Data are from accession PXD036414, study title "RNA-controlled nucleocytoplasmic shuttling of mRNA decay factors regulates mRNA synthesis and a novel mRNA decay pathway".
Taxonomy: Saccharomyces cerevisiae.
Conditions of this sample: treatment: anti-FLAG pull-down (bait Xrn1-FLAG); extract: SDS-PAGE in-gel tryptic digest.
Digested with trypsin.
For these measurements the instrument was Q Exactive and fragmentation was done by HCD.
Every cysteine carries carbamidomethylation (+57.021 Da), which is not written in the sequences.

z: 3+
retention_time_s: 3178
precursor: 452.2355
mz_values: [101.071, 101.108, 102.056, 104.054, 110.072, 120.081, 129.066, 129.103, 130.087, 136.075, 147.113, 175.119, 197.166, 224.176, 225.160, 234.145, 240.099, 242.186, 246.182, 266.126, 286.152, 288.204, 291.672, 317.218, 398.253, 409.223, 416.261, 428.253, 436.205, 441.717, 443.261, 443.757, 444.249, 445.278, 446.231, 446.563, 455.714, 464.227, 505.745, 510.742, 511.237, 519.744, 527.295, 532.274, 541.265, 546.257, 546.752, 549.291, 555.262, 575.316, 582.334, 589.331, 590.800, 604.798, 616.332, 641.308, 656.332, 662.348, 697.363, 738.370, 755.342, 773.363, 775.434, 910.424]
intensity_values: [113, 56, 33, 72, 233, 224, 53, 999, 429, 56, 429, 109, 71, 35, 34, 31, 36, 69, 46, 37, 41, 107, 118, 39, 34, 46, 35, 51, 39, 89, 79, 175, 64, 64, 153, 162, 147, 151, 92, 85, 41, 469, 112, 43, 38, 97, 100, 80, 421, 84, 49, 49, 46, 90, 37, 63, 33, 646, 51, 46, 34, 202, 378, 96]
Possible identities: {"ERLQMDHQAVK": "99%"}
PTMs: none | Monoisotopic mass: 1353.6823 Da | Share of listed intensity explained: 62% | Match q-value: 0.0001 | Protein: 5'-3' exoribonuclease 1 (XRN1, P22147) | Residues: 970-980 | Order taken from the database: L3-Q4
Fragment ions:
147.113 y1
246.182 y2
317.218 y3
445.278 y4
582.334 y5
291.672 y5^2
697.363 y6
409.223 y10^3
286.152 b2
527.295 b4
773.363 b6
910.424 b7
455.714 b7^2
519.744 b8^2
555.262 b9^2
604.798 b10^2
129.103 y1-H2O
130.087 y1-NH3
428.253 y4-NH3
641.308 b5-NH3
510.742 b8-H2O^2
546.257 b9-H2O^2
546.752 b9-NH3^2
102.056 a1
446.231 precursor-H2O^3
446.563 precursor-NH3^3
266.126 internal HQ
398.253 internal RLQ
101.071 immonium Q
101.108 immonium K
104.054 immonium M
110.072 immonium H
Likely interfering peptide: KLSSAELR (2+), giving y1 175.119, b2 242.186, y2 288.204, y5 575.316, b6 616.332, y6 662.348, y7 775.434